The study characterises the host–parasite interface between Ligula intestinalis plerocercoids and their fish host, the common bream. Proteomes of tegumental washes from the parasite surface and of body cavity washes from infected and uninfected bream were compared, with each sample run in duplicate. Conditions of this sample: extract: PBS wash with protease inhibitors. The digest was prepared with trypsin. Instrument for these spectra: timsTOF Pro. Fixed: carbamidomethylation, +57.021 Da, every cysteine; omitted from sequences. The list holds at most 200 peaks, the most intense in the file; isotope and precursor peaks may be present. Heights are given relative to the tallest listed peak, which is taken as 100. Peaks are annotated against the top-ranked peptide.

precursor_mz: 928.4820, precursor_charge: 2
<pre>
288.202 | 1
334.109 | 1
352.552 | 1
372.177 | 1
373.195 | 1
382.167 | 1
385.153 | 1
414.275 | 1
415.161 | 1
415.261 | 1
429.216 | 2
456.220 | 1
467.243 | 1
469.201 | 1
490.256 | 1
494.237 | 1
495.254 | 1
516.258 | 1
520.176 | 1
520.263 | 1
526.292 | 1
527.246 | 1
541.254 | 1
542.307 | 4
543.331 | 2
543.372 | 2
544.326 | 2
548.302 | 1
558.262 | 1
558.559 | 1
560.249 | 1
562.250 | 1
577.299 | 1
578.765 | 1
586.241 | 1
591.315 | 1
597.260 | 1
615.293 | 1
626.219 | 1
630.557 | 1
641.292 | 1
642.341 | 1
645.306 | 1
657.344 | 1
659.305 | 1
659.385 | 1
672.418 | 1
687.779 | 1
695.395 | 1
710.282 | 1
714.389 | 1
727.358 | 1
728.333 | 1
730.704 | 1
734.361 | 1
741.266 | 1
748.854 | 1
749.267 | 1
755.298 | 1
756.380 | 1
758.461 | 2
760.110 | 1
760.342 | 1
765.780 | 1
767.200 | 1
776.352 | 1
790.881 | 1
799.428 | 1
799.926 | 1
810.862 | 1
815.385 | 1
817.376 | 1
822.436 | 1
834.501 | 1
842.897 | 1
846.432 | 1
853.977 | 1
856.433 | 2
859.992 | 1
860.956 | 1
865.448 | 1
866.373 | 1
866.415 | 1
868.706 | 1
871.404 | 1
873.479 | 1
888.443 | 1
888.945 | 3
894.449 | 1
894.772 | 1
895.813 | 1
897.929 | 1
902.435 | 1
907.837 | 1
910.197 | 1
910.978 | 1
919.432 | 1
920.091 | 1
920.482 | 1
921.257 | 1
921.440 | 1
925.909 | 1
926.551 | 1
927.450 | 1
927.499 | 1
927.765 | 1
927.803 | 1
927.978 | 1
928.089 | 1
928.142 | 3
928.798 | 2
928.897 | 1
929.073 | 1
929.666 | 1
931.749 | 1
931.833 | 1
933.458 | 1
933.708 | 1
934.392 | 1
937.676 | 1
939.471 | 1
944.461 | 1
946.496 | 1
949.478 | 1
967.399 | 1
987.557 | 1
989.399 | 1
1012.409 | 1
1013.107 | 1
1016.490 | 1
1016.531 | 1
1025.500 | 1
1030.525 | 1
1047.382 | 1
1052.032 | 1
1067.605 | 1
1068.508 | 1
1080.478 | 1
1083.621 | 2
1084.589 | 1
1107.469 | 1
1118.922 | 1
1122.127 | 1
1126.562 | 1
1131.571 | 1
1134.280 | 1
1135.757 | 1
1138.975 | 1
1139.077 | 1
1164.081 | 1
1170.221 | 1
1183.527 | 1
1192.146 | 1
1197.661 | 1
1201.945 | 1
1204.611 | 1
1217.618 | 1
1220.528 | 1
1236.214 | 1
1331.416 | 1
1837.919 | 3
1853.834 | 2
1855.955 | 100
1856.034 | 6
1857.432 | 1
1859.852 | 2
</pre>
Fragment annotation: 288.202 y2 +IR | 543.331 y5 +PGT | 758.461 y7 +SK | 873.479 y8 +D | 1083.621 y10 +PI | 542.307 y10++ | 1197.661 y11 +N | 714.389 y13++ +ET | 799.428 y15++ +LG | 429.216 b4 | 558.262 b5 +E | 659.305 b6 +T | 734.361 b14++ | 526.292 y5-NH3 | 856.433 y16-NH3++ | 641.292 b6-H2O | 1855.955 precursor | 799.926 y15++ isotope
Matches:
#1 (fo)-VMLGETNPIDSKPGTIR (35%)
#2 another sequence or form (65%)